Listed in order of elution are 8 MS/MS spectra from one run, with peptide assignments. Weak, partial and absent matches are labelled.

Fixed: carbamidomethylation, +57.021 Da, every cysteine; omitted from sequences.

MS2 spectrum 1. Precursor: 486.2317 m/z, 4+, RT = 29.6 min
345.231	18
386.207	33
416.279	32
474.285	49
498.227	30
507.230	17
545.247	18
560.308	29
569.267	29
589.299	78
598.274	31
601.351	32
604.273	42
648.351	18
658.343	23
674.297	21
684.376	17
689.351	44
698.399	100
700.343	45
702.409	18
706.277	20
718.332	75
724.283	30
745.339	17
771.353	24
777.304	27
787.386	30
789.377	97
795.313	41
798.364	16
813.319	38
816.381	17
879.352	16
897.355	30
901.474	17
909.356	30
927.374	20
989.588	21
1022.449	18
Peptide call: no reliable match

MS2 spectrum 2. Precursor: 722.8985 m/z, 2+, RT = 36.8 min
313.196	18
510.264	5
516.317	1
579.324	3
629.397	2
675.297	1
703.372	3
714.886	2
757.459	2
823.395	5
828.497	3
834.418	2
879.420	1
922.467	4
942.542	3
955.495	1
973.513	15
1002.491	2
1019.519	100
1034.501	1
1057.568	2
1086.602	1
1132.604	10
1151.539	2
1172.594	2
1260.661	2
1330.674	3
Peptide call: IAQIPVS(fo)EAYLGR (0.85)
Formula: C65H105N17O20
Calculated mass: 1443.7722 Da
Matched intensity: 67%
Protein: ATP synthase subunit alpha, chloroplastic (atpA, P56757)
Species: Arabidopsis thaliana
Annotated peaks: y_9^2+ 510.26 | y_5 579.32 | int PVS(fo)EAY 675.30 | y_7 823.40 | y_8 922.47 | y_9-17 1002.49 | y_9 1019.52 | y_10 1132.60 | y_11 1260.66

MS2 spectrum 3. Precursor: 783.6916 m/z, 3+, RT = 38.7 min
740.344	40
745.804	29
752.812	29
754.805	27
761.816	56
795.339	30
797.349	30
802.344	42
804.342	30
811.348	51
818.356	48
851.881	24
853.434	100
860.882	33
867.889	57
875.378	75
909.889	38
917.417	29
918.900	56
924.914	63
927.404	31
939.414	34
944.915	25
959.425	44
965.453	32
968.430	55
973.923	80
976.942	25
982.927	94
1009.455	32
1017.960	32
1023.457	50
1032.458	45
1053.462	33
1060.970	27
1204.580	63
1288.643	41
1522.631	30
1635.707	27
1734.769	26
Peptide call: VSQWNLDFTQHSEQ(-nh3)GDRYR (0.20); VSQWNLDFTQ(-nh3)HSEQGDRYR (0.15)
The doubt is over which residue is modified.
Annotated peaks for the leading candidate: y_13-18^2+ 802.34 | y_13^2+ 811.35 | y_14^2+ 867.89 | y_15^2+ 924.91 | y_16^2+ 1017.96 | y_14 1734.77

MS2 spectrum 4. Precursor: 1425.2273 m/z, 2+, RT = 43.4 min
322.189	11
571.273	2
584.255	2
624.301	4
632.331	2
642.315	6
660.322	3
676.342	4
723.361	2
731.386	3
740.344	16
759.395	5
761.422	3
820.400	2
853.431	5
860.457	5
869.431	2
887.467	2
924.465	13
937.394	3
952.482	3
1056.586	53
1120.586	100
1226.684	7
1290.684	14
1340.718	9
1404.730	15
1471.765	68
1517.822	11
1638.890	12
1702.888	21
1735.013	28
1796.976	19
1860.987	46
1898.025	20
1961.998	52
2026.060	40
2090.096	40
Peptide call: TTGLTDAVQTGTGQLNGIPVALGVM(ox)DFR at M+1 (0.75); TTGLTDAVQ(deam)TGTGQLNGIPVALGVM(ox)DFR (0.15)
The 1 Da shift has two readings: isotope or deamidation.
Protein: Acetyl-coenzyme A carboxylase carboxyl transferase subunit beta, chloroplastic (accD, P56765)
Species: Arabidopsis thaliana
Annotated peaks for the leading candidate: y_2 322.19 | b_6-18 571.27 | y_4 584.26 | a_7 632.33 | b_7-18 642.32 | b_7 660.32 | y_6-64 676.34 | y_6 740.34 | b_8 759.40 | y_7 853.43 | b_9-18 869.43 | y_8 924.47 | y_10-64 1056.59 | y_10 1120.59 | y_12 1290.68 | y_13 1404.73 | y_14 1517.82 | y_16 1702.89 | y_18-64 1796.98 | y_18 1860.99 | y_19-64 1898.03 | y_19 1962.00 | y_20 2090.10

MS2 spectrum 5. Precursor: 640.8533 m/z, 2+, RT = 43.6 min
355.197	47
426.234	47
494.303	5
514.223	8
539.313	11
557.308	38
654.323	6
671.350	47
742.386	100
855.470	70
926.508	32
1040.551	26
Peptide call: (fo)-VINALANPIDGR (0.90)
Formula: C55H93N17O18
Calculated mass: 1279.6884 Da
Matched intensity: 97%
Protein: ATP synthase subunit alpha, chloroplastic (atpA, P56757)
Species: Arabidopsis thaliana
Annotated peaks: b_3 355.20 | b_4 426.23 | b_5 539.31 | y_5 557.31 | y_6-17 654.32 | y_6 671.35 | y_7 742.39 | y_8 855.47 | y_9 926.51 | y_10 1040.55

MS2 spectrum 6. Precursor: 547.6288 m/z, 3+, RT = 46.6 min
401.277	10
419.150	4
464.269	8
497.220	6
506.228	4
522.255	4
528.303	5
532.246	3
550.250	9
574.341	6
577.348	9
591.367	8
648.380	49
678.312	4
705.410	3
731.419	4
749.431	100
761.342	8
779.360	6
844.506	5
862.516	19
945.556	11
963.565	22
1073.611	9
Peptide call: SGYELQTLTGW(kyn)LLR (0.35)
Annotated peaks: a_5 522.26 | b_5-18 532.25 | b_5 550.25 | y_4-17 574.34 | y_4 591.37 | y_5 648.38 | b_6 678.31 | y_6-18 731.42 | y_6 749.43 | b_7-18 761.34 | b_7 779.36 | y_7-18 844.51 | y_7 862.52 | y_8-18 945.56 | y_8 963.57 | y_9-18 1073.61

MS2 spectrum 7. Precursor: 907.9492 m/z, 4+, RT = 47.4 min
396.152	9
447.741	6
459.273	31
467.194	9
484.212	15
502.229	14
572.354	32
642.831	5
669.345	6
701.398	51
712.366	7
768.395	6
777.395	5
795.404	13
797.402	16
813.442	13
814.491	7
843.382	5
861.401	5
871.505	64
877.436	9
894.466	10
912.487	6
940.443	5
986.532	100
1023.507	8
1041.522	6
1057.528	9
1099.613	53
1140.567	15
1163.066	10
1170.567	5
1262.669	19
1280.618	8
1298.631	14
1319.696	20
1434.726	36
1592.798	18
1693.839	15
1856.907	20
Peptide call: QSQSAPLTVEEQIM(ox)TIYTGTN(deam)GYLDGLEIGQVR (0.98)
Formula: C156H250N40O57S
Calculated mass: 3627.7614 Da
Matched intensity: 83%
Protein: ATP synthase subunit alpha, chloroplastic (atpA, P56757)
Species: Arabidopsis thaliana
Annotated peaks: y_4 459.27 | b_5-18 484.21 | b_5 502.23 | y_5 572.35 | int PLTVEE 669.35 | y_6 701.40 | b_7 712.37 | y_14^2+ 768.40 | b_8-18 795.40 | y_7 814.49 | y_8 871.51 | b_9-18 894.47 | b_9 912.49 | y_9 986.53 | b_10-18 1023.51 | b_10 1041.52 | y_10 1099.61 | b_11 1170.57 | y_11 1262.67 | b_12-18 1280.62 | b_12 1298.63 | y_12 1319.70 | y_13 1434.73 | y_15 1592.80 | y_16 1693.84 | y_17 1856.91

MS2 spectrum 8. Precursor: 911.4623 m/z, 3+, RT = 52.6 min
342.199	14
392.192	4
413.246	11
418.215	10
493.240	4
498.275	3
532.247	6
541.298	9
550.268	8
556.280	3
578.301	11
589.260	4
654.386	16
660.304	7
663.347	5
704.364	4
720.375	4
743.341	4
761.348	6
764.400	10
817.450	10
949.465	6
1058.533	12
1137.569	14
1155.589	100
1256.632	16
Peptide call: DLLAQLYPSFAEGATPFFTLNW(ox)SK (0.40)
Annotated peaks: b_3 342.20 | b_4 413.25 | y_3-18 418.22 | y_4-18 532.25 | b_5 541.30 | y_4 550.27 | y_9^2+ 578.30 | b_6 654.39 | y_5 663.35 | int PFFTLN 720.38 | y_6 764.40 | b_7 817.45 | y_17-18^2+ 949.47 | y_8 1058.53 | y_9-18 1137.57 | y_9 1155.59 | y_10 1256.63

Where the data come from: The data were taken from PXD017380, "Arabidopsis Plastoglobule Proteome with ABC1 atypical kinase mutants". The biological material was derived from Arabidopsis thaliana. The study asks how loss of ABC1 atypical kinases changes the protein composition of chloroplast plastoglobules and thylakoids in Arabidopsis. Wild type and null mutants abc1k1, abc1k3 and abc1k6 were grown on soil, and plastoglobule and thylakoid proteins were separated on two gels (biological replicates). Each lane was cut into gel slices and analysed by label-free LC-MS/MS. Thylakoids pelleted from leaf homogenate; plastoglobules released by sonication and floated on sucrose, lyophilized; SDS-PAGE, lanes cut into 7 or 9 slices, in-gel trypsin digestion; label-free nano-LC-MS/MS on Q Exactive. The digesting enzyme was trypsin. The instrument was Q Exactive.